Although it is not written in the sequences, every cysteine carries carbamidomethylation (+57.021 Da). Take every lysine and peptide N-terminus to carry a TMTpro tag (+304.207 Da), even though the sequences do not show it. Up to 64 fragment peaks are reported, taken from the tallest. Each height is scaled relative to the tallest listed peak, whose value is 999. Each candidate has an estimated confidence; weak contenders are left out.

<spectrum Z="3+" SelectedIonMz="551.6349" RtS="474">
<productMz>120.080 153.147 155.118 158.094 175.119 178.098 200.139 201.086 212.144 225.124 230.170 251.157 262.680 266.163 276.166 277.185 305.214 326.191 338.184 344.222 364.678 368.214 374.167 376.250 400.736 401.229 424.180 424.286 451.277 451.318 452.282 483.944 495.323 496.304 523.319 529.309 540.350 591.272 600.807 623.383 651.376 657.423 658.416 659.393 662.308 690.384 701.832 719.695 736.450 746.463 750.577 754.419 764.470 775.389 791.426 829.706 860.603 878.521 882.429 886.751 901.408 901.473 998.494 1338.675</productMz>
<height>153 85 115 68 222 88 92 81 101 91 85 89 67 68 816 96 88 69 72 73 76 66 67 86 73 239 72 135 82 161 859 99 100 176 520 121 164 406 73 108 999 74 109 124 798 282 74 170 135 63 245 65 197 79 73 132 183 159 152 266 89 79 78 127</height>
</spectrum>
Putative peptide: FAQLNLAAEDTR
Confidence in the match: 0.99
Competing matches: -
Modifications: only the fixed ones; Bond coverage: 9 of 11; From protein: Contactin-2 (CNTN2, Q02246); Neutral mass: 1651.883 Da; Residues the ladder does not order: A8-D10
Peaks accounted for: 175.119 [y1 +R], 276.166 [y2 +T], 591.272 [y5 +AED], 662.308 [y6 +A], 775.389 [y7 +L], 452.282 [b1 +F], 523.319 [b2 +A], 651.376 [b3 +Q], 764.470 [b4 +L], 158.094 [y1-NH3], 374.167 [y3-NH3], 424.286 [a1], 495.323 [a2], 623.383 [a3], 201.086 [internal AE], 120.080 [immonium F], 305.214 [tag ion]

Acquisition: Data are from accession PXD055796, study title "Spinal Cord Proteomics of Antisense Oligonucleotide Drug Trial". This sample is of Homo sapiens origin. Experimental condition: run type: fraction series; material: spinal cord tissue; extract: high-pH reversed-phase peptide fraction; fraction: 87. Digestion protease: trypsin. Acquisition details: instrument Orbitrap Astral, fragmentation HCD.